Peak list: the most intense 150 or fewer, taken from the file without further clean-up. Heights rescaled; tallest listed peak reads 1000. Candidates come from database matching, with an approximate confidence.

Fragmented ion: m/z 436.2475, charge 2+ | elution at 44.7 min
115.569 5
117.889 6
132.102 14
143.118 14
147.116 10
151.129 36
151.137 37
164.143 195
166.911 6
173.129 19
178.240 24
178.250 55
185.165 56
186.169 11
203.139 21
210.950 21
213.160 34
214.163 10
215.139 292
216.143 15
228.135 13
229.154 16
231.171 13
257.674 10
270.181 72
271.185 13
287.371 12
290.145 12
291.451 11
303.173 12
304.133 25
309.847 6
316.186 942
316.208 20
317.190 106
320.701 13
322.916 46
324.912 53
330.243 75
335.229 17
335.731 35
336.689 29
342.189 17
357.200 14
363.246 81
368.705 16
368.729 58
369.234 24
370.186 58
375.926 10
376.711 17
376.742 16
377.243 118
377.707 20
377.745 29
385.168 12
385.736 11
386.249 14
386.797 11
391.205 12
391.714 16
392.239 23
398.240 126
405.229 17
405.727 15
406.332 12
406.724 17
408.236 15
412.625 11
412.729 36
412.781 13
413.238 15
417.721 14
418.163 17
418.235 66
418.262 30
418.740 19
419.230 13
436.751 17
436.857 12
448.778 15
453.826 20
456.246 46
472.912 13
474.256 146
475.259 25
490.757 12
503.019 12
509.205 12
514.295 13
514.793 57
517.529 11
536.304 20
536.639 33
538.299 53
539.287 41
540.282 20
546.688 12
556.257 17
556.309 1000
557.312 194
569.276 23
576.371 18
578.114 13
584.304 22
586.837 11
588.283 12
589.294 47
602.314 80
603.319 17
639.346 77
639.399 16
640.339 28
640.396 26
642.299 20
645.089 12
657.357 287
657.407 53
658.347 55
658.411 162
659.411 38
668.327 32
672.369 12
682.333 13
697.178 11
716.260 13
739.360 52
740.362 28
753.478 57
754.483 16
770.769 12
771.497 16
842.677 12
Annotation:
143.118: a2
185.165: internal LV-CO
186.169: internal LV-CO isotope
213.160: internal LV
214.163: internal LV isotope
215.139: y2
216.143: y2 isotope
228.135: internal VQ
270.181: b3
271.185: b3 isotope
316.186: y3
317.190: y3 isotope
398.240: b4
456.246: y5-H2O
474.256: y5
475.259: y5 isotope
538.299: b6-H2O
539.287: b6-NH3
556.309: b6
557.312: b6 isotope
584.304: y6-H2O
602.314: y6
603.319: y6 isotope
639.346: b7-H2O
657.357: b7
Candidate: GLVQGTTPV 98%
Calculated monoisotopic mass: 870.4811 Da
Error: -0.7 ppm
Intensity explained: 56%
Cleavages seen: 4 of 8
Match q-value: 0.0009
Organism: Homo sapiens

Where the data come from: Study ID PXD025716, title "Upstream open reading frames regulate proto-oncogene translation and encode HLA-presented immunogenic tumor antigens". Species sampled: Homo sapiens. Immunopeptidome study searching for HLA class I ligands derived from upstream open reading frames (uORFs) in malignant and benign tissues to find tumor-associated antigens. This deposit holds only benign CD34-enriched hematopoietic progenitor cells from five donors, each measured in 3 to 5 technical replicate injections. Conditions of this sample: material: CD34-enriched hematopoietic progenitor cells from mobilized blood; clinical group: benign (no hematological malignancy); extract: HLA class I peptides (W6/32 immunoaffinity); method: nano-LC-MS/MS, Orbitrap Fusion Lumos, CID, positive. Protease digestion: not performed. Which fragmentation method? CID.